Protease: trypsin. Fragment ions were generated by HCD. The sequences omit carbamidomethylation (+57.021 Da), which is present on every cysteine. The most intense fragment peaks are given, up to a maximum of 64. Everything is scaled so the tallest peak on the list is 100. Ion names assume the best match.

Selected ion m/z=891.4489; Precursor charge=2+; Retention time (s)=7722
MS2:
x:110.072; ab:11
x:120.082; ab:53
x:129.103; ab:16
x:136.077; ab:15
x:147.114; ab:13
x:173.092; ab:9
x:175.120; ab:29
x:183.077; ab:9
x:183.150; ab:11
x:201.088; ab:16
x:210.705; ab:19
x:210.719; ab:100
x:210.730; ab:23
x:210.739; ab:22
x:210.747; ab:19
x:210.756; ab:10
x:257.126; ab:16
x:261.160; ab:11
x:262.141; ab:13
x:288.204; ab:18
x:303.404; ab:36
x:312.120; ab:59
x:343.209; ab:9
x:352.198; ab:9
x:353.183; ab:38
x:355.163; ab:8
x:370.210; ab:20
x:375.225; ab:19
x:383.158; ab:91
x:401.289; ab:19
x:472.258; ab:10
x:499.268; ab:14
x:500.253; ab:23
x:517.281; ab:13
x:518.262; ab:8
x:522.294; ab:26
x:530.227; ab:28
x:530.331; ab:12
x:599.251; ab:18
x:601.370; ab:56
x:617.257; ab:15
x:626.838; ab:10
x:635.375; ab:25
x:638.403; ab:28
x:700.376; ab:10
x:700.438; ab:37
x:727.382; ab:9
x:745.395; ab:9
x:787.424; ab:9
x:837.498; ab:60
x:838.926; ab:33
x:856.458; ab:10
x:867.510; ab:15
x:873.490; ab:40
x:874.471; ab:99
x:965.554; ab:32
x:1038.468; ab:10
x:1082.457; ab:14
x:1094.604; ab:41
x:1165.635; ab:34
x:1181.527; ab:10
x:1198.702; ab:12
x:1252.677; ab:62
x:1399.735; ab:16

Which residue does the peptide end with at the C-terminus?
It is arginine (R).

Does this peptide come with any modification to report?
Yes, specifically cyclisation to pyroglutamate on the N-terminus.

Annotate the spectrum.
175.120: y1 +R
288.204: y2 +L
401.289: y3 +I
530.331: y4 +E
601.370: y5 +A
700.438: y6 +V
837.498: y7 +H
965.554: y8 +Q
1094.604: y9 +E
1165.635: y10 +A
1252.677: y11 +S
626.838: y11^2+
1399.735: y12 +F
700.376: y12^2+
183.077: b2 +[-17.0265]-QA
312.120: b3 +E
383.158: b4 +A
530.227: b5 +F
617.257: b6 +S
1082.457: b10
1181.527: b11 +V
727.382: y13-NH3^2+
599.251: b6-H2O
355.163: a4
173.092: AE-CO internal
201.088: AE internal
110.072: immonium H
120.082: immonium F

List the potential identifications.
[-17.0265]-QAEAFSAEQHVAEILR (99%)

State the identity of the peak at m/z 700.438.
Identity of m/z 700.438: y6 - the last 6 residues (VAEILR), charge 1+.